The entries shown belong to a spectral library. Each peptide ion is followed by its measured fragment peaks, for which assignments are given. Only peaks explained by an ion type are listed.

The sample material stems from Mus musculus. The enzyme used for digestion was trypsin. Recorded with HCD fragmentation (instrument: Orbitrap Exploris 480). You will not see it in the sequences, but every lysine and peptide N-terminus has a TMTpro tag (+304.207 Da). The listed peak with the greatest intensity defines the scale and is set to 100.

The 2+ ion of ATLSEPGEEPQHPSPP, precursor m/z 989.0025
185.09 7 <int PS>
213.12 100 <y2>
226.12 16 <int PQ>
235.12 15 <int HP>
284.13 10 <int EPG>
300.16 7 <y3>
304.14 9 <int HPS-H2O>
322.15 8 <int HPS>
348.26 6 <a1>
363.18 18 <int PQH>
376.25 23 <b1>
397.21 9 <y4>
413.17 22 <int EPGE>
477.30 17 <b2>
516.26 11 <y5-H2O>
590.39 18 <b3>
638.28 6 <int PGEEPQ>
659.41 6 <b4-H2O>
677.42 22 <b4>
759.38 10 <y7>
778.47 10 <a5>
788.45 15 <b5-H2O>
806.46 89 <b5>
1089.58 17 <b8>
1090.58 17 <b8 isotope>
1218.62 32 <b9>
1219.63 48 <b9 isotope>
1443.74 12 <b11>
Est. probability: 99%